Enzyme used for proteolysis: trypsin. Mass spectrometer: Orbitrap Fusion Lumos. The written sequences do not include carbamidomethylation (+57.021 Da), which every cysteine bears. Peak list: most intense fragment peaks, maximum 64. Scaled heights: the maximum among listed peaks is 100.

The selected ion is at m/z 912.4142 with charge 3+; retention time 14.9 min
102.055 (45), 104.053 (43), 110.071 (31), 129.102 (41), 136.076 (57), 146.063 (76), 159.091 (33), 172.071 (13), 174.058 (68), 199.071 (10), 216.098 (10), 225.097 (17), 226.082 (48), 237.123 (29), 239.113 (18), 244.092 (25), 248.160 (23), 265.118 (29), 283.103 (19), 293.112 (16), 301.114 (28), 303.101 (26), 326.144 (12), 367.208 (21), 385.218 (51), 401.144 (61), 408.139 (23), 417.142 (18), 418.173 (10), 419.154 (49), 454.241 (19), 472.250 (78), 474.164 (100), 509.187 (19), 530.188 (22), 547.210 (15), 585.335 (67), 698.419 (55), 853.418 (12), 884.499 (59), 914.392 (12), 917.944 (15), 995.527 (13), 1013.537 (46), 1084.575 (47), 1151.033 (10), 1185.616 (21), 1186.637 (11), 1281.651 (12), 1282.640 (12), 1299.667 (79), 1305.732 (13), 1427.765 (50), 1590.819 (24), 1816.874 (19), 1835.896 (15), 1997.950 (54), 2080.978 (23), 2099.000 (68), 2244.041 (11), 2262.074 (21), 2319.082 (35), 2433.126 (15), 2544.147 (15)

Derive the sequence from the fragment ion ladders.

The precursor, m/z 912.4142 with charge state 3+, has neutral mass 2734.221 Da.

Starting from water plus a proton (19.018), the y series reads from the C-terminus:
y2 248.160: +229.142 = maybe K + T; order not shown
y3 385.218: +137.058 = H
y4 472.250: +87.032 = S
y5 585.335: +113.085 = L/I
y6 698.419: +113.084 = L/I
y7 884.499: +186.080 = W
y8 1013.537: +129.038 = E
y9 1084.575: +71.038 = A
y10 1185.616: +101.041 = T
y11 1299.667: +114.051 = N
y12 1427.765: +128.098 = K
y13 1590.819: +163.054 = Y
y? 1997.950: +407.131 = an unread stretch
y? 2099.000: +101.050 = T
y? 2262.074: +163.074 = Y
y? 2319.082: +57.008 = G
y? 2433.126: +114.044 = N
Subtract the last y ion from the whole peptide (MH+): 302.10 = an unread stretch

b series from the N-terminal end, starting value H+ (1.007):
b1 174.058: +173.051 = M with the terminal +42.01
b2 303.101: +129.043 = E
b3 417.142: +114.041 = N
b4 474.164: +57.022 = G

That gives (ac)-MENGYT(407.131 Da)YKNTAEWLLSH(229.142 Da); these steps do not settle the rest. Leu and Ile weigh the same, so both are written L.

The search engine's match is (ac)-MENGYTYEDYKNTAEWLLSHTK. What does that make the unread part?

YED accounts for the 407.131 gap (calc. 407.133).
TK accounts for the 229.142 gap (calc. 229.143).
Whole peptide: calculated 2734.222 Da, measured 2734.221.

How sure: very high
Assignments: imm E (102.06); imm M (104.05); imm H (110.07); y1-H2O (129.10); imm Y (136.08); a1 (146.06); imm W (159.09); int NG (172.07); b1 (174.06); int NT (216.10); int SH (225.10); int EN-H2O (226.08); int YT-CO (237.12); int HT (239.11); int EN (244.09); y2 (248.16); int YT (265.12); int ENG-H2O (283.10); int YE (293.11); int ENG (301.11); b2 (303.10); int SHT (326.14); y3-H2O (367.21); y3 (385.22); int YED (408.14); b3 (417.14); y4-H2O (454.24); y4 (472.25); b4 (474.16); int TYED (509.19); y5 (585.34); y6 (698.42); y7 (884.50); y15++ (917.94); y8-H2O (995.53); y8 (1013.54); y9 (1084.58); y19-H2O++ (1151.03); y10 (1185.62); y11-H2O (1281.65); y11-NH3 (1282.64); y11 (1299.67); y12 (1427.77); y13 (1590.82); y15-H2O (1816.87); y16 (1997.95); y17-H2O (2080.98); y17 (2099.00); y18-H2O (2244.04); y18 (2262.07); y19 (2319.08); y20 (2433.13); y21-H2O (2544.15)